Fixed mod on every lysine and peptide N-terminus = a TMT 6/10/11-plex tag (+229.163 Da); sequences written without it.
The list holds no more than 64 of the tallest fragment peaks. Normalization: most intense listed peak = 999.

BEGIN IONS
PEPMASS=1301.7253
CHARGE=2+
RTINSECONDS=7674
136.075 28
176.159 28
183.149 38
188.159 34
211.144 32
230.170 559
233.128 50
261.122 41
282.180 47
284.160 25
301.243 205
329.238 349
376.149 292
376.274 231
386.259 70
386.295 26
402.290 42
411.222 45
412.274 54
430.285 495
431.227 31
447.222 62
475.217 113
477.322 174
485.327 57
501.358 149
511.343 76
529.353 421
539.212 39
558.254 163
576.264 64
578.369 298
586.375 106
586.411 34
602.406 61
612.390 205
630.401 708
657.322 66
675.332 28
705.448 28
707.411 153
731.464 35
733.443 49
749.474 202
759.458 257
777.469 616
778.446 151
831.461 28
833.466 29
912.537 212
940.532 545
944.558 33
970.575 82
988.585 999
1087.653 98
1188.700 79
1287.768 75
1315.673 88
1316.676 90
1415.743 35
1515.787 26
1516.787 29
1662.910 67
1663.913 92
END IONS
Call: VTVTFYPYDVTVPIAETTK (99%)
Precursor error: +0.5 ppm | Explained intensity: 90% | Cleavages seen: 15 of 18 | Precursor neutral mass: 2601.436 Da | Stretches of unproven order: P7-D9, P13-I14
Annotation: y1 = 376.274; y2 = 477.322; y3 = 578.369; y4 = 707.411; y5 = 778.446; y7 = 988.585; y8 = 1087.653; y9 = 1188.700; y10 = 1287.768; y13 = 1662.910; b1 = 329.238; b2 = 430.285; b3 = 529.353; b4 = 630.401; b5 = 777.469; b6 = 940.532; b9 = 1315.673; b11 = 1515.787; y7-H2O = 970.575; b2-H2O = 412.274; b3-H2O = 511.343; b4-H2O = 612.390; b5-H2O = 759.458; a1 = 301.243; a2 = 402.290; a3 = 501.358; a4 = 602.406; a5 = 749.474; a6 = 912.537; int PI-CO = 183.149; int PI = 211.144; int YP-CO = 233.128; int YP = 261.122; int PIA = 282.180; int PYD = 376.149; int PIAE = 411.222; int PYDV = 475.217; int YPYD = 539.212; int PYDVT = 576.264; int PYDVTV = 675.332; imm Y = 136.075; intact tag = 230.170; b9 13C = 1316.676; b11 13C = 1516.787; y13 13C = 1663.913

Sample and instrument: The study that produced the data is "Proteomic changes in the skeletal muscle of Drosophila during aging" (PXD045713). The sample was taken from Drosophila melanogaster. Conditions of this sample: run type: fraction series; strain: w1118; material: thorax (skeletal muscle), male; mixed conditions: age 1 week and 8 weeks; fraction: 3. Protease used: trypsin. The mass spectrometer used was Orbitrap Fusion, with HCD as the fragmentation method.